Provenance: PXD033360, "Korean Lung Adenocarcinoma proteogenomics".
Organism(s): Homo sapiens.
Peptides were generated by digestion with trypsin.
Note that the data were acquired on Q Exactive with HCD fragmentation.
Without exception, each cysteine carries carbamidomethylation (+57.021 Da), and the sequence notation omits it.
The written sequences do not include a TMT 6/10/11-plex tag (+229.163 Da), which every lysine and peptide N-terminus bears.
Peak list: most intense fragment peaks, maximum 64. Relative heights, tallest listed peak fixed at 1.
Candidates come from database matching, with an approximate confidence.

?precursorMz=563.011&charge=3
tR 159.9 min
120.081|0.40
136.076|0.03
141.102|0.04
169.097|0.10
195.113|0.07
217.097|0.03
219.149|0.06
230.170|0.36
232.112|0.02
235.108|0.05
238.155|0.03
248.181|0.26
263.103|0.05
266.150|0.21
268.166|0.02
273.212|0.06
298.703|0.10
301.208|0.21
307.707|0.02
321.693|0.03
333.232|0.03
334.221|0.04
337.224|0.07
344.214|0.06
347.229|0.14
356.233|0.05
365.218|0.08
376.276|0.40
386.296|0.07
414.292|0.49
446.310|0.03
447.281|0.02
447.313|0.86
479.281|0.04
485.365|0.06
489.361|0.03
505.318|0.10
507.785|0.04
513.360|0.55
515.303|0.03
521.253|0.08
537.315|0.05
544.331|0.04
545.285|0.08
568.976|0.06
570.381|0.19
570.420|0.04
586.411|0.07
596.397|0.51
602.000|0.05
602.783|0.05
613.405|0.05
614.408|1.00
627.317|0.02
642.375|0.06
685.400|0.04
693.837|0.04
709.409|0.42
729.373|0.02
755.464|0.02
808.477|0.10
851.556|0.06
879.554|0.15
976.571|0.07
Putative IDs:
1) ALVTPPAVFDAK (firm, 99%)
Explained intensity: 77%
Observed mass: 1686.011 Da
Specificity: one end was not made by the enzyme
Order taken from the database: P6-A7, F9-D10
Annotation: 120.081 -> imm(F) | 141.102 -> PA-CO internal | 169.097 -> PA internal | 195.113 -> PP internal | 230.170 -> whole tag | 235.108 -> FD-CO internal | 263.103 -> FD internal | 266.150 -> PPA internal | 268.166 -> PAV internal | 273.212 -> a_1 | 301.208 -> b_1 | 365.218 -> PPAV internal | 376.276 -> y_1 | 386.296 -> a_2 | 414.292 -> b_2 | 447.313 -> y_2 | 485.365 -> a_3 | 513.360 -> b_3 | 537.315 -> y_8++ | 544.331 -> y_3-H2O | 586.411 -> a_4 | 596.397 -> b_4-H2O | 614.408 -> b_4 | 627.317 -> PPAVFD internal | 685.400 -> y_11-NH3++ | 709.409 -> y_4 | 808.477 -> y_5 | 851.556 -> a_7 | 879.554 -> b_7 | 976.571 -> y_7